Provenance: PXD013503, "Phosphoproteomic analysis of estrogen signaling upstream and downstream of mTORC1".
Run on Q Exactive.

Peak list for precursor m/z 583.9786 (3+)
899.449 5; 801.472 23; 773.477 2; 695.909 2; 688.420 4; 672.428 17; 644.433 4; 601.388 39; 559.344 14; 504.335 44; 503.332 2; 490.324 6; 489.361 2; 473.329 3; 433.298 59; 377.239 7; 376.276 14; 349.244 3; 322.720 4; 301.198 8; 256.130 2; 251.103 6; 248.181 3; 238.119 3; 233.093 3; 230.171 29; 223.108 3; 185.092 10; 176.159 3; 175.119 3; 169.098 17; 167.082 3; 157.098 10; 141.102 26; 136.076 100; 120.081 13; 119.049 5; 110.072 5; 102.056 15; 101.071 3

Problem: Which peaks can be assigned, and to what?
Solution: 376.28 y1; 433.30 y2; 504.34 y3; 601.39 y4; 301.20 y4^2; 688.42 y5; 377.24 b1; 490.32 b2; 899.45 b5; 559.34 b3-H3PO4; 672.43 b4-H3PO4; 801.47 b5-H3PO4; 349.24 a1; 141.10 internal-PA-CO; 157.10 internal-SP-CO; 167.08 internal-SP-H2O; 169.10 internal-PA; 185.09 internal-SP; 223.11 internal-YS-CO; 233.09 internal-YS-H2O; 238.12 internal-SPA-H2O; 251.10 internal-YS; 256.13 internal-SPA; 102.06 imm. E; 120.08 imm. F; 136.08 imm. Y; 230.17 intact tag

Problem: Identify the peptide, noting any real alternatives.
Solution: [TMT6plex]-FLS[Phospho]LEYSPAGK[TMT6plex] (firm)

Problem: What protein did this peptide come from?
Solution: Rho GTPase-activating protein 39 (ARHGAP39, Q9C0H5), residues 382 to 392.

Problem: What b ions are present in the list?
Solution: b1, b2 and b5.